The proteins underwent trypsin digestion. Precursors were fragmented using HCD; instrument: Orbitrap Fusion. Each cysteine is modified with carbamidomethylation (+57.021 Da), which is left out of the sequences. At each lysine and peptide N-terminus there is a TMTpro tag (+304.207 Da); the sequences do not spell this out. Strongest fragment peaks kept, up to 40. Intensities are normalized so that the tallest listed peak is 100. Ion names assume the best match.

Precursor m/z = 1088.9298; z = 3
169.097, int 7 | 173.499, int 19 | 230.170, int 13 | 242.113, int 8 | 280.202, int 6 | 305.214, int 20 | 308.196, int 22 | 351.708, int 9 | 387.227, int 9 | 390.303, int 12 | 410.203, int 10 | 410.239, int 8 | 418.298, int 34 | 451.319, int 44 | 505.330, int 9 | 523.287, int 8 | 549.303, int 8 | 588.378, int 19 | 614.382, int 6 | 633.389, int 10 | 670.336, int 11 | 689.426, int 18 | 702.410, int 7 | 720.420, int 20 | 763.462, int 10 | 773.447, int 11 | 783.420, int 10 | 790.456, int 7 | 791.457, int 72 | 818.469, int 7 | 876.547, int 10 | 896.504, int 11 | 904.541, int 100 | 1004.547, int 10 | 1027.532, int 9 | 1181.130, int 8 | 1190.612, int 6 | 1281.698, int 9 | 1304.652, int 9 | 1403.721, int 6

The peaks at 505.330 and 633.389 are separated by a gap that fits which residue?
The gap amounts to 128.059; the matching residue is glutamine (Q) at residue mass 128.059.

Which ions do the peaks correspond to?
451.319 y(1)+ +K; 588.378 y(2)+ +H; 689.426 y(3)+ +T; 818.469 y(4)+ +E; 1004.547 y(5)+ +W; 1190.612 y(7)+ +GE; 1304.652 y(8)+ +N; 1403.721 y(9)+ +V; 1027.532 y(16)++; 1181.130 y(19)++ +PPL; 418.298 b(1)+ +I; 505.330 b(2)+ +S; 633.389 b(3)+ +Q; 720.420 b(4)+ +S; 791.457 b(5)+ +A; 904.541 b(6)+ +L; 702.410 b(4)-H2O+; 773.447 b(5)-H2O+; 390.303 a(1)+; 763.462 a(5)+; 876.547 a(6)+; 169.097 internal PA; 242.113 internal PGS; 308.196 internal LPP; 410.203 internal PGSPA; 410.239 internal PAIQ; 523.287 internal PGSPAI; 549.303 internal PPLPGS; 305.214 cleaved tag

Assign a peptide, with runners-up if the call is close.
- ISQSALPPLPGSPAIQVNGEWETHK | 99%

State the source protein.
Rho GTPase-activating protein 12 (Arhgap12, A0A8I6AN18), residues 249 to 273.

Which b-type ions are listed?
b1, b2, b3, b4, b5 and b6.

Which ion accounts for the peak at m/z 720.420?
The ion b(4)+ gives the peak at m/z 720.420; it corresponds to the first 4 residues (ISQS), charge 1+.